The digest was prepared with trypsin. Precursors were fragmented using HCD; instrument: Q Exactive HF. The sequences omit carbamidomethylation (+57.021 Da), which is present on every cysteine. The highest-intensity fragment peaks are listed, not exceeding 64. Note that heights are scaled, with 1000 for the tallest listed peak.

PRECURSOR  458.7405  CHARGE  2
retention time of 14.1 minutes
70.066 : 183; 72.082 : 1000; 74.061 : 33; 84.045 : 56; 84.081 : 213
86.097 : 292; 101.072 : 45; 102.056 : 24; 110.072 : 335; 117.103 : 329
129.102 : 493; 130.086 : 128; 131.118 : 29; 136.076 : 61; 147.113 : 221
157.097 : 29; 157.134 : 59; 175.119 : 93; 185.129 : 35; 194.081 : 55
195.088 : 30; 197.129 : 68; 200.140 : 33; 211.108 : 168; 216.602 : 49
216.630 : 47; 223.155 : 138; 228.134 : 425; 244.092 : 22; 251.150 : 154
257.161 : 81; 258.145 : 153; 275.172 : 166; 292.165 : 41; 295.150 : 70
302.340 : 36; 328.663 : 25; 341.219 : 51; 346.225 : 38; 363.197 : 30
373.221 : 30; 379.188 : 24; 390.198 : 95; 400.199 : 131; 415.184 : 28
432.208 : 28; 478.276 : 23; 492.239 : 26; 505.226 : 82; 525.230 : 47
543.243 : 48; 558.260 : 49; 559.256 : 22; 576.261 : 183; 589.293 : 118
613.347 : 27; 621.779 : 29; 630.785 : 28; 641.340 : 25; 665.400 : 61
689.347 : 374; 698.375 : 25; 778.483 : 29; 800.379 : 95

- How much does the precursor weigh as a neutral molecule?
  Neutral mass: 915.466 Da; formula: (m/z − 1.00728) × 2.

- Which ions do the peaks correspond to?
  72.08 = Imm-V, 84.05 = Imm-Q-NH3, 84.08 = Imm-K-NH3, 86.10 = Imm-L/I, 101.07 = Imm-Q, 129.10 = y(1)-H2O, 130.09 = y(1)-NH3, 147.11 = y(1), 157.13 = int LA-CO, 185.13 = int LA, 200.14 = a(2), 211.11 = b(2)-NH3, 228.13 = b(2), 244.09 = int DQ, 257.16 = y(2)-H2O, 258.15 = y(2)-NH3, 275.17 = y(2), 341.22 = b(3), 390.20 = y(3), 400.20 = y(7)-H2O^2, 415.18 = int LADD, 505.23 = y(4), 576.26 = y(5), 689.35 = y(6), 800.38 = y(7)-NH3

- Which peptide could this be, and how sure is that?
  VQLADDQK
Certainty: 99%
Alternative assignments: none found
Another precursor seems to contribute: HLLNYKK (2+, m/z 458.27): 251.15 = b(2), 478.28 = b(4), 641.34 = b(5), 665.40 = y(5), 778.48 = y(6)